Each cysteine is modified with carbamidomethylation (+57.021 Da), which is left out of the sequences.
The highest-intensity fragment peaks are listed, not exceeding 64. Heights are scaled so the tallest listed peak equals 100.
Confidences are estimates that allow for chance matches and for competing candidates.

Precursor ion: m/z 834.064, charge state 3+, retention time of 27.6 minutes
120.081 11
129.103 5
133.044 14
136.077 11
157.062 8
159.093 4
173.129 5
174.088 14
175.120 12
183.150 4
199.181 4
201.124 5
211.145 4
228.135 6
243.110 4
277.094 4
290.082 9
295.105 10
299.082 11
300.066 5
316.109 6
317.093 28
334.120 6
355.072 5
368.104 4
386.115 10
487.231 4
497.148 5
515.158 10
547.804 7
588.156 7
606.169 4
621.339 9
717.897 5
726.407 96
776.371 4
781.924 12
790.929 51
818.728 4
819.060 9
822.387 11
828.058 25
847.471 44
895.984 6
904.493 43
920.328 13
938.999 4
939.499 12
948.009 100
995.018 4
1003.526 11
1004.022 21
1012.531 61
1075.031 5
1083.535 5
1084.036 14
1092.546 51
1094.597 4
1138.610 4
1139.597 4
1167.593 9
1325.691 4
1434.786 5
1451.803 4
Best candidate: (fo)-QCCESNLEPLFSGYIETLRR
Conf.: good, 85%
Lower-ranked matches: something else (speculative, 15%)
PTMs: formylation on the N-terminus; Matched intensity: 82%; Cleavages seen: 11 of 19; Measured neutral mass: 2499.170 Da
Peak identities: imm. F at 120.081; imm. C(cam) at 133.044; imm. Y at 136.077; b1 at 157.062; y1 at 175.120; int. PL-CO at 183.150; int. PL at 211.145; int. NL at 228.135; int. CE at 290.082; b2-H2O at 299.082; b2-NH3 at 300.066; b2 at 317.093; y9(2+) at 547.804; b4-H2O at 588.156; b4 at 606.169; y10(2+) at 621.339; y12-NH3(2+) at 717.897; y12(2+) at 726.407; y13-H2O(2+) at 781.924; y13(2+) at 790.929; parent-H2O(3+) at 828.058; y14(2+) at 847.471; y15-NH3(2+) at 895.984; y15(2+) at 904.493; b7 at 920.328; y16-H2O(2+) at 938.999; y16-NH3(2+) at 939.499; y16(2+) at 948.009; y17-H2O(2+) at 1003.526; y17-NH3(2+) at 1004.022; y17(2+) at 1012.531; y18-H2O(2+) at 1083.535; y18-NH3(2+) at 1084.036; y18(2+) at 1092.546; y9 at 1094.597; y12-NH3 at 1434.786; y12 at 1451.803

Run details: Proteins were cut into peptides with trypsin. Fragment spectra were generated by HCD and measured on Orbitrap Fusion Lumos.